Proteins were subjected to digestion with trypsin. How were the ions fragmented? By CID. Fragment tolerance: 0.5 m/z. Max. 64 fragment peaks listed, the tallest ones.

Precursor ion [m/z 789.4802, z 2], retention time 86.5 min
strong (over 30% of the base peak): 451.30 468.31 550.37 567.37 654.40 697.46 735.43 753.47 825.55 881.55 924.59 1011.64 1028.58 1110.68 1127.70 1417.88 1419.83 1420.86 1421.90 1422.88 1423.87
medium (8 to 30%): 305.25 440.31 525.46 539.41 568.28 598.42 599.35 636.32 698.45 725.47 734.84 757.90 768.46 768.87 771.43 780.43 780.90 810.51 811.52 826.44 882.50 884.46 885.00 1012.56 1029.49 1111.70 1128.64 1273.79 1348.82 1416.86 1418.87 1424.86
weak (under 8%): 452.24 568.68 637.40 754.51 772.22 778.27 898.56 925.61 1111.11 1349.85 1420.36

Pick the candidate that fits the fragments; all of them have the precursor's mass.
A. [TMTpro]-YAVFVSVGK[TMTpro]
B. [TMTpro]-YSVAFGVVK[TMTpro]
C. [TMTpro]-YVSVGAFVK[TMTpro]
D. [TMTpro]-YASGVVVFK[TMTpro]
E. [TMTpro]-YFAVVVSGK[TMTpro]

C, namely [TMTpro]-YVSVGAFVK[TMTpro].

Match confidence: 0.99
Labelled peaks: y1+ at 451.30, y2+ at 550.37, y3+ at 697.46, y4+ at 768.46, y5+ at 825.55, y6+ at 924.59, y7+ at 1011.64, y8+ at 1110.68, b1+ at 468.31, b2+ at 567.37, b3+ at 654.40, b4+ at 753.47, b5+ at 810.51, b6+ at 881.55, b7+ at 1028.58, b8+ at 1127.70, b3-H2O+ at 636.32, b4-H2O+ at 735.43, a1+ at 440.31, a2+ at 539.41, a4+ at 725.47, p-H2O++ at 780.43, y1+ isotope at 452.24, b2+ isotope at 568.28, y3+ isotope at 698.45, b4+ isotope at 754.51, b5+ isotope at 811.52, y5+ isotope at 826.44, b6+ isotope at 882.50, y6+ isotope at 925.61, y7+ isotope at 1012.56, b7+ isotope at 1029.49, b8+ isotope at 1128.64